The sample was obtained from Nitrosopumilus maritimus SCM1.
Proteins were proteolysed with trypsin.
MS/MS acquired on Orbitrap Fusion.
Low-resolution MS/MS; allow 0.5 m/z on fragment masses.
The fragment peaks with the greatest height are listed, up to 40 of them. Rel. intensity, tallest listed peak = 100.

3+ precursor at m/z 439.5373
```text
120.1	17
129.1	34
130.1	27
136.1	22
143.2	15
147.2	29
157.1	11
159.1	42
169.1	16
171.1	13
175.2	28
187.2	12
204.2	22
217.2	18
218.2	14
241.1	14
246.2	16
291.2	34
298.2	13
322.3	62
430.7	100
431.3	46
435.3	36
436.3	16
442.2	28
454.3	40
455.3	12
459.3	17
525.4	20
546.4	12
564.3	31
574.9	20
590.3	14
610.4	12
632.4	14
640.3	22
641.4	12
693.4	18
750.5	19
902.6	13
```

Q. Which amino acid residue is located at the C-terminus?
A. K, lysine.

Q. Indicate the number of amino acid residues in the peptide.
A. 11 residues.

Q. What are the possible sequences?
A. KSENMSWYSGK (confident)

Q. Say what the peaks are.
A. 431.3 [a4] | 159.1 [W immonium] | 454.3 [y4] | 291.2 [y3] | 129.1 [y1-H2O] | 147.2 [y1] | 442.2 [b4-NH3] | 136.1 [Y immonium] | 204.2 [y2] | 640.3 [y5] | 459.3 [b4] | 590.3 [b5] | 641.4 [y5 iso1] | 187.2 [y2-NH3] | 455.3 [y4 iso1]

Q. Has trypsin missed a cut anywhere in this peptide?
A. Number missed: 1, directly after K1.

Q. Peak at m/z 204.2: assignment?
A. The ion y2 gives the peak at m/z 204.2; it corresponds to the last 2 residues (GK), charge 1+.

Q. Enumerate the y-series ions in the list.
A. y1, y2, y3, y4 and y5.

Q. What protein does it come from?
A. Elongation factor 1-alpha (tuf, A9A3J8), residues 202 to 212.